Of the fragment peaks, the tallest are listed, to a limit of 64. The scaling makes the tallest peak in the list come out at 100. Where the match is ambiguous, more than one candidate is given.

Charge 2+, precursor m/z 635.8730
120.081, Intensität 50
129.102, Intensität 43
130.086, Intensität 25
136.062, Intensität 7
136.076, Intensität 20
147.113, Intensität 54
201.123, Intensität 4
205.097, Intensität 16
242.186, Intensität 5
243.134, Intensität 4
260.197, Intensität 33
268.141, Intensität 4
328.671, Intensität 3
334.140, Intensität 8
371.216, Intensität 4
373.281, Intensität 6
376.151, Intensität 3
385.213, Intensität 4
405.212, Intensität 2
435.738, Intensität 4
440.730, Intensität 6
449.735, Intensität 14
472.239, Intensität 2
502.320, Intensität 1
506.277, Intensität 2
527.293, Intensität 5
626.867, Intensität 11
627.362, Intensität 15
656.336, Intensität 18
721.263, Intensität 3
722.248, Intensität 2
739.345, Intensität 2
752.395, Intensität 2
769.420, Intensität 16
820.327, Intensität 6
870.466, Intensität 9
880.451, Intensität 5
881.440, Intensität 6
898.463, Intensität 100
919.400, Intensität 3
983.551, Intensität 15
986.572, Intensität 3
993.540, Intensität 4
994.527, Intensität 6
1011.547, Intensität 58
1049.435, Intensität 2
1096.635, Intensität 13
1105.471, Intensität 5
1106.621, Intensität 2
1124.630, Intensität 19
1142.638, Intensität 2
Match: QRLEEIEIIK
Confidence in the match: 99%
Modifications: none | Error: +1.7 ppm | Share of listed intensity explained: 78% | Bonds covered: 7 of 9 | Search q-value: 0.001 | From protein: NFX1-type zinc finger-containing protein 1 (ZNFX1, Q9P2E3) | Organism: Homo sapiens
Assigned peaks: y1-H2O (129.102) | y1-NH3 (130.086) | y1 (147.113) | y2-H2O (242.186) | internal-LE (243.134) | y2 (260.197) | b2-NH3 (268.141) | b5^2 (328.671) | y3 (373.281) | b6^2 (385.213) | b7-H2O^2 (440.730) | b7^2 (449.735) | y4 (502.320) | b8^2 (506.277) | b4 (527.293) | precursor-H2O^2 (626.867) | precursor-NH3^2 (627.362) | b5 (656.336) | b6-NH3 (752.395) | b6 (769.420) | a7 (870.466) | b7-H2O (880.451) | b7-NH3 (881.440) | b7 (898.463) | a8 (983.551) | y8 (986.572) | b8-H2O (993.540) | b8-NH3 (994.527) | b8 (1011.547) | a9 (1096.635) | b9-H2O (1106.621) | b9 (1124.630)

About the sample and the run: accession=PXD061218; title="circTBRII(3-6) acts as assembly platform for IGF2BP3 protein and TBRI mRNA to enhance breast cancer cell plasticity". The biological material was derived from Homo sapiens. The digestion used trypsin. Run on Orbitrap Exploris 480, fragmented with HCD.